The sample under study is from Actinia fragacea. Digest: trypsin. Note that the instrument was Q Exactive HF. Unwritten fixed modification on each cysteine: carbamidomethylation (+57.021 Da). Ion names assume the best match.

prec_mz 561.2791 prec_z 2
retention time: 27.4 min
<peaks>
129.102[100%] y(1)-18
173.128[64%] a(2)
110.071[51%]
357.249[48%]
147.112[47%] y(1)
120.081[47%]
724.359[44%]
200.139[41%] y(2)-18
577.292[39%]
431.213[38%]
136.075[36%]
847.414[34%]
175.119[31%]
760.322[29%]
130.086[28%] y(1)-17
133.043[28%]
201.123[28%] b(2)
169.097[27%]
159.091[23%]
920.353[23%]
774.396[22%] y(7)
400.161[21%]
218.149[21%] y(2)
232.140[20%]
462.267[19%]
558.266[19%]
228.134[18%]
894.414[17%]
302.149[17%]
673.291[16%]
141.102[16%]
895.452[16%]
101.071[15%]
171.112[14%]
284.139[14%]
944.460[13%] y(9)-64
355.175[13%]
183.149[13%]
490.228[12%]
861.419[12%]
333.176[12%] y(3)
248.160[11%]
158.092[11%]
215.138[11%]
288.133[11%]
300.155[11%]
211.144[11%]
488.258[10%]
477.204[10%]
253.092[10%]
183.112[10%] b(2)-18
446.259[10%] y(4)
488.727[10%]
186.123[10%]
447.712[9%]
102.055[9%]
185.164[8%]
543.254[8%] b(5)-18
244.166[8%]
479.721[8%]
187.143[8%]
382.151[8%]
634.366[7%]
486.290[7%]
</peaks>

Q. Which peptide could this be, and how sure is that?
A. LSM[+15.9949]NVDLDAK (confidence 99%)

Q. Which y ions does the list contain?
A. y1, y2, y3, y4 and y7.